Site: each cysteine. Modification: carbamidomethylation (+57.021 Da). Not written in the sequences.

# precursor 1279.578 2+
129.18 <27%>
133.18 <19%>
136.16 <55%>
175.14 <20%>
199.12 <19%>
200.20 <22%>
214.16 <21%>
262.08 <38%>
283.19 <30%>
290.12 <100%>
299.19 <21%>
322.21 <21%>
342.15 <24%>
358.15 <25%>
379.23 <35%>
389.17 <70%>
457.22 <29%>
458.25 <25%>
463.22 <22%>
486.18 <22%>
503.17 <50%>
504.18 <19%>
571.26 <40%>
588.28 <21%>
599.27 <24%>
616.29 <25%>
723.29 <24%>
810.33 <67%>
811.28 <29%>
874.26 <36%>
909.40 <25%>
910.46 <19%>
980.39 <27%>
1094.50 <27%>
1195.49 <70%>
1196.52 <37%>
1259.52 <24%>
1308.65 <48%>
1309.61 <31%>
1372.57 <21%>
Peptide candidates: {"CEVNINDQNVITNAVSCGTM[Oxidation]FR": "highly likely, 90%"}
Modifications: oxidation on M20 | Chemical formula: C103H168N32O38S3 | Measured neutral mass: 2557.141 Da
Peak labels: 175.14 y1 | 322.21 y2 | 874.26 y7 | 1259.52 y11 | 1372.57 y12 | 290.12 b2 | 389.17 b3 | 503.17 b4 | 616.29 b5 | 486.18 b4-NH3 | 599.27 b5-NH3 | 133.18 a1 | 262.08 a2 | 588.28 a5 | 504.18 b4 M+1

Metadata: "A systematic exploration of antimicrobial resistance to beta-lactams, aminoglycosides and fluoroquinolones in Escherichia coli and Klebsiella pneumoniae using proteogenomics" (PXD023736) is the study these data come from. The sample derives from Escherichia coli. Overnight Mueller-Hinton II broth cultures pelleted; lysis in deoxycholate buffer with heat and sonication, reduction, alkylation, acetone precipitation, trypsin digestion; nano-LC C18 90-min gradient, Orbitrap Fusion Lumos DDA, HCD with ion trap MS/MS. Sample details: material: cell pellet; medium: Mueller-Hinton II broth; time: overnight culture. Proteolysis: trypsin. Recorded with HCD fragmentation (instrument: Orbitrap Fusion Lumos). Fragments were measured at unit resolution, so match them within 0.5 m/z.